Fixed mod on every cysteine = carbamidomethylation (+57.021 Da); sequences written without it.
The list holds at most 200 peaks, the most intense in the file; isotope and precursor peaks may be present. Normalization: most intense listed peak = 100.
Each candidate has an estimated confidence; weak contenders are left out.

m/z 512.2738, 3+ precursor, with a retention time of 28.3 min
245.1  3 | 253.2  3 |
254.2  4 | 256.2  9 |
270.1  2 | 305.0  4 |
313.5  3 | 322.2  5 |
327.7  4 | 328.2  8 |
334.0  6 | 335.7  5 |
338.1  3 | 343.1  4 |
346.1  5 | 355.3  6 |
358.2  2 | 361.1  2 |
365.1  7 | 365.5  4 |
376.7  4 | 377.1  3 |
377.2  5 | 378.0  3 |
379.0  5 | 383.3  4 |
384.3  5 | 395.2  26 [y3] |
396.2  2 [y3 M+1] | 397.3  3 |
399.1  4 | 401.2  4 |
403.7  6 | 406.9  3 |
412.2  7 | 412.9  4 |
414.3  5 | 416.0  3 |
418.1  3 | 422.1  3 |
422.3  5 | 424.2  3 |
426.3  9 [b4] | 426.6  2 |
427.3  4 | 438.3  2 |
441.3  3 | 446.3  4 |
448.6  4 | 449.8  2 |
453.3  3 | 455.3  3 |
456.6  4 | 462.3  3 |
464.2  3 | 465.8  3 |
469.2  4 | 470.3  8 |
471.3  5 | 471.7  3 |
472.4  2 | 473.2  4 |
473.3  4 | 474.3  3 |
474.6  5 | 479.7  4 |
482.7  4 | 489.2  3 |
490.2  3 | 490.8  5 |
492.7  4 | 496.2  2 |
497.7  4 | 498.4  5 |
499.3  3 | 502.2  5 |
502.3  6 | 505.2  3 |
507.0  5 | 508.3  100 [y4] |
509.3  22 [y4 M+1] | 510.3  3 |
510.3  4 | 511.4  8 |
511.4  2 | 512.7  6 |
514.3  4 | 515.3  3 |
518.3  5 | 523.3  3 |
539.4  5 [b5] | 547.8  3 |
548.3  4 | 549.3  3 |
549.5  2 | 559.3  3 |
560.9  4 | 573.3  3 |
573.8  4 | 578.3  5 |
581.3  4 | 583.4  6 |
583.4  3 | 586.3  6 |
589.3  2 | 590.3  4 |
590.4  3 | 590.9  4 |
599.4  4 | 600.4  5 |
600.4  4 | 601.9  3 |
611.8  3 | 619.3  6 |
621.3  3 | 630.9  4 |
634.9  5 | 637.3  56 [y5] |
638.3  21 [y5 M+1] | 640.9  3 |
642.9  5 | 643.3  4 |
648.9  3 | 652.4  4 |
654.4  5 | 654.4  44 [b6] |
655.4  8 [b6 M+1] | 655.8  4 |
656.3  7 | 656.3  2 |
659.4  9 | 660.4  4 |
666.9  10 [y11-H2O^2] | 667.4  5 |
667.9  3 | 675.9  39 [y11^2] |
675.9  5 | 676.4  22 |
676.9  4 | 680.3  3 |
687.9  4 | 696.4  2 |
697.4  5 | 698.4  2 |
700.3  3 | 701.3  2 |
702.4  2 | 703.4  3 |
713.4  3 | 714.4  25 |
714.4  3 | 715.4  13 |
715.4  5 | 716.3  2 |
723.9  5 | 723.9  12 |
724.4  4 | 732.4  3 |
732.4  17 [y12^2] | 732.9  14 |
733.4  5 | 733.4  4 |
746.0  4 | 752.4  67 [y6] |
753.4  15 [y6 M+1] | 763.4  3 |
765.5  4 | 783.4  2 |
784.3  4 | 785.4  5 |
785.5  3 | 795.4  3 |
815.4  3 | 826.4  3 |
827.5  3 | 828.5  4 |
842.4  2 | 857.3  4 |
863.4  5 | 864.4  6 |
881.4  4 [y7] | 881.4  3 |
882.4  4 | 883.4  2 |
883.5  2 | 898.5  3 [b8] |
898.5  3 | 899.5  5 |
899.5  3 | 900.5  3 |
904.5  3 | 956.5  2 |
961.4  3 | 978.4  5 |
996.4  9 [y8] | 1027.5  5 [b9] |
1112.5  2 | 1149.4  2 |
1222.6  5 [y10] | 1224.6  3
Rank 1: ALKLLDEDEIRGY - confident, 99%
Mods: none; Calculated mass: 1533.8039 Da; Error: -2.8 ppm; Cleavages seen: 10 of 12; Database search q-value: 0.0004; Source protein: 17S U2 SnRNP complex component HTATSF1 (HTATSF1, O43719); Taxon: Homo sapiens; Neutral mass: 1533.800 Da

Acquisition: The material is from Homo sapiens. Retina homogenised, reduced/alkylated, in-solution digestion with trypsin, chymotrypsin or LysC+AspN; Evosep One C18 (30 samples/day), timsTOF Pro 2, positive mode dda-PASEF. Conditions of this sample: material: neural retina; clinical group: healthy (no visual impairment). Protein cleavage by chymotrypsin. Instrument for these spectra: timsTOF Pro 2. Fragments were measured at unit resolution, so match them within 0.5 m/z.